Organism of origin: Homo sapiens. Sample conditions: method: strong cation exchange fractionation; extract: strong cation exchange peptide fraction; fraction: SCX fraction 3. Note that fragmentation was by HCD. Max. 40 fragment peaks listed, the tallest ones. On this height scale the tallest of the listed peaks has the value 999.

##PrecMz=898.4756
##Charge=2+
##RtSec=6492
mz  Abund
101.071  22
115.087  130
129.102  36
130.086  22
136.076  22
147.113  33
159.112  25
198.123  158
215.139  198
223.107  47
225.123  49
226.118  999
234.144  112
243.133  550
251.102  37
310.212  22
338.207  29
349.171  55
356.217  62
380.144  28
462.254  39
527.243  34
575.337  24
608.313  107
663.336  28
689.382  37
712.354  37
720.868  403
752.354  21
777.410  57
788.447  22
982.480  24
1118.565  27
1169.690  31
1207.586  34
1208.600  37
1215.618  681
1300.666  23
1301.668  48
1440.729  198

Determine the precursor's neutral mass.
1794.937 Da, the result of (m/z minus 1.00728) times 2.

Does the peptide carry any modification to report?
No.

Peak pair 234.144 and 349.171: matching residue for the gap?
Peak-to-peak difference 115.027; matches aspartate (D), residue mass 115.027.

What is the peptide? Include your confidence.
ELIPQPSNEVNLLDSK (prob. 0.99)

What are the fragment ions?
101.071 Q immonium; 129.102 y1-H2O; 130.086 y1-NH3; 147.113 y1; 198.123 internal PQ-CO; 215.139 a2; 225.123 b2-H2O; 226.118 internal PQ; 234.144 y2; 243.133 b2; 338.207 b3-H2O; 349.171 y3; 356.217 b3; 462.254 y4; 527.243 internal PSNEV; 575.337 y5; 608.313 y11^2; 663.336 y12-H2O^2; 689.382 y6; 712.354 y13-NH3^2; 720.868 y13^2; 777.410 y14^2; 788.447 y7; 1118.565 y10; 1215.618 y11; 1440.729 y13

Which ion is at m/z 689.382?
m/z 689.382 represents y6, namely the last 6 residues (NLLDSK), charge 1+.

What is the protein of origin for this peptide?
Ephrin type-A receptor 3 (EPHA3, P29320), residues 21 to 36.

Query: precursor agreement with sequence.
Calculation gives m/z 898.4754, hence an error of +0.2 ppm.

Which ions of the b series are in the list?
b2 and b3.